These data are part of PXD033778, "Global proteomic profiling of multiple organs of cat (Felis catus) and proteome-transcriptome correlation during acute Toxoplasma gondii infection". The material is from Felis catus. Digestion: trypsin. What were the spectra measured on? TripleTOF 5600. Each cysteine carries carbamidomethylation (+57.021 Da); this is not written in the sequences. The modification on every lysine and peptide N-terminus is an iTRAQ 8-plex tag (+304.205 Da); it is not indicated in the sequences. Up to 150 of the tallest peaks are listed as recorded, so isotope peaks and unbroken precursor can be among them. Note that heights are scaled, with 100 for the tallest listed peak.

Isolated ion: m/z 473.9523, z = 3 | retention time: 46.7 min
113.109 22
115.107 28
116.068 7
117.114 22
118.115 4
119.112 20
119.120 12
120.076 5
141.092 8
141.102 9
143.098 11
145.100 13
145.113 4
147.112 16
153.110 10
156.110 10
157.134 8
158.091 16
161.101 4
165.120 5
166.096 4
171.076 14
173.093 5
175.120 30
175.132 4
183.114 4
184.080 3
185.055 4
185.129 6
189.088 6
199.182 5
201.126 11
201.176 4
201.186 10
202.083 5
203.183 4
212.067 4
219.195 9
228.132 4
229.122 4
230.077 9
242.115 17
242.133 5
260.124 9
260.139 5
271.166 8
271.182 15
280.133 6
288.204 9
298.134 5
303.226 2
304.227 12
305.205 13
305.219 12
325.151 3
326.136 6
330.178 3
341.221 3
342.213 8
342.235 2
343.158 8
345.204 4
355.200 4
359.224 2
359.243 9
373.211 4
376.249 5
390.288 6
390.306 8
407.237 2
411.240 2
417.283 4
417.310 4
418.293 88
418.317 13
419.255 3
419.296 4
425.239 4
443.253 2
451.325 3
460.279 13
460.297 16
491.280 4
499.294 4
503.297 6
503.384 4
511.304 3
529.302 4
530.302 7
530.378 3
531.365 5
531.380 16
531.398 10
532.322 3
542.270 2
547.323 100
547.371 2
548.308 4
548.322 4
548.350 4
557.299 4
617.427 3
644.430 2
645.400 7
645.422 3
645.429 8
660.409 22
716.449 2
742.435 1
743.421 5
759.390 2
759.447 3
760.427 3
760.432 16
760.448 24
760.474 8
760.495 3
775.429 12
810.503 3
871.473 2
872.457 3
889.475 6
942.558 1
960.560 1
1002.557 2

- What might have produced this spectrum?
  LLNDISTALR
Chance of being right: 0.99

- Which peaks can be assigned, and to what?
  113.109 (tag reporter), 115.107 (tag reporter), 117.114 (tag reporter), 118.115 (tag reporter), 119.112 (tag reporter), 119.120 (tag reporter), 157.134 (int. AL-CO), 158.091 (y1-NH3), 171.076 (int. ST-H2O), 173.093 (int. TA), 175.120 (y1), 185.129 (int. AL), 189.088 (int. ST), 202.083 (int. ND-CO), 228.132 (int. LN), 230.077 (int. ND), 242.115 (int. STA-H2O), 260.124 (int. STA), 288.204 (y2), 342.213 (y3-NH3), 359.243 (y3), 373.211 (int. ISTA), 390.306 (a1), 418.293 (b1), 419.296 (b1 M+1), 443.253 (y4-NH3), 460.279 (y4), 503.384 (a2), 529.302 (y5-H2O), 530.302 (y5-NH3), 531.380 (b2), 547.323 (y5), 548.322 (y5 M+1), 617.427 (a3), 645.422 (b3), 660.409 (y6), 742.435 (b4-H2O), 743.421 (b4-NH3), 760.448 (b4), 775.429 (y7), 871.473 (y8-H2O), 872.457 (y8-NH3), 889.475 (y8), 942.558 (b6-H2O), 960.560 (b6), 1002.557 (y9)

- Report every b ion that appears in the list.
  b1, b2, b3, b4 and b6.

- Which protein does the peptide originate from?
  Synaptic Ras GTPase activating protein 1 (SYNGAP1, A0ABI8AE44), residues 718 to 727.

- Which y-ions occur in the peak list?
  y1, y2, y3, y4, y5, y6, y7, y8 and y9.